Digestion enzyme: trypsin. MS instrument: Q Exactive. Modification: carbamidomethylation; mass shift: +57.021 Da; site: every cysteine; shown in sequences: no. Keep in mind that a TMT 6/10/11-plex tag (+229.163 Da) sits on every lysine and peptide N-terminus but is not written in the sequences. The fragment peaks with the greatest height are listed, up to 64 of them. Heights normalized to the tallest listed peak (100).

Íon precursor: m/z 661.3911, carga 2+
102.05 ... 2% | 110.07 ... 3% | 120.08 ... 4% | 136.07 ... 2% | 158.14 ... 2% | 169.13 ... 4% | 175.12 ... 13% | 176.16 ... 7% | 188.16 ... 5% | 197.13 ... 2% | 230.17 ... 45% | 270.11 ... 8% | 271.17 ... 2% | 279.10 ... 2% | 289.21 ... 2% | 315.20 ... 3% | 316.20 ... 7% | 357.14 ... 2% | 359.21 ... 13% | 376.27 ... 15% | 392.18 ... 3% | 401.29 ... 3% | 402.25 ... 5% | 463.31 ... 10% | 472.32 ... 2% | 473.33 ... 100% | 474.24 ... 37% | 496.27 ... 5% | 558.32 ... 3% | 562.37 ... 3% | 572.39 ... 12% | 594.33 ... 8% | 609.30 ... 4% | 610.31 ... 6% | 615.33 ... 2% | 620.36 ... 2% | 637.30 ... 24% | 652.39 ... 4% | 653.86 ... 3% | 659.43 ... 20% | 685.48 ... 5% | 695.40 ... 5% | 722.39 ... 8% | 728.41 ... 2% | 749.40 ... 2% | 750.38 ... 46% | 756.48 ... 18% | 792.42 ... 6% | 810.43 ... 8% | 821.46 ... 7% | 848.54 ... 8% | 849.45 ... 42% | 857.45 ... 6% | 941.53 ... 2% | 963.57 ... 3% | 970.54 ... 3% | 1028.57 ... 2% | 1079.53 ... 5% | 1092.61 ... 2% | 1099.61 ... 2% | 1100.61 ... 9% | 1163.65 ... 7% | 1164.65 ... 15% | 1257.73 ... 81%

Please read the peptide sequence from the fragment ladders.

Precursor m/z = 661.3911, charge = 2+, neutral mass = 1320.768 Da.

y series, reading in from the C-terminus, initial value water plus a proton (19.018):
y1 376.27: +357.25 = K(+229.16)
y2 473.33: +97.06 = P
y3 572.39: +99.06 = V
y4 685.48: +113.09 = L/I
y5 848.54: +163.06 = Y
y6 963.57: +115.03 = D
From the end of the y ladder to the whole peptide (MH+): 358.20 = E with the terminal +229.16

b ladder as read from the N-terminus, with a proton (1.007) as the base:
b1 359.21: +358.20 = E with the terminal +229.16
b2 474.24: +115.03 = D
b3 637.30: +163.06 = Y
b4 750.38: +113.08 = L/I
b5 849.45: +99.07 = V
MH+ - H2O - last b ion: 454.31 = a gap that fits K(+229.16) + P (order open)

Matched to EDYLVPK, 1320.769 Da calc. Note that the steps do not separate L from I.

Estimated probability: 0.99
Annotated peaks:
102.05: immonium E
136.07: immonium Y
169.13: int. VP-28
197.13: int. VP
230.17: intact tag
279.10: int. DY
359.21: b1
376.27: y1
392.18: int. DYL
473.33: y2
474.24: b2
572.39: y3
609.30: a3
637.30: b3
652.39: precursor-18(2+)
685.48: y4
722.39: a4
750.38: b4
821.46: a5
848.54: y5
849.45: b5
963.57: y6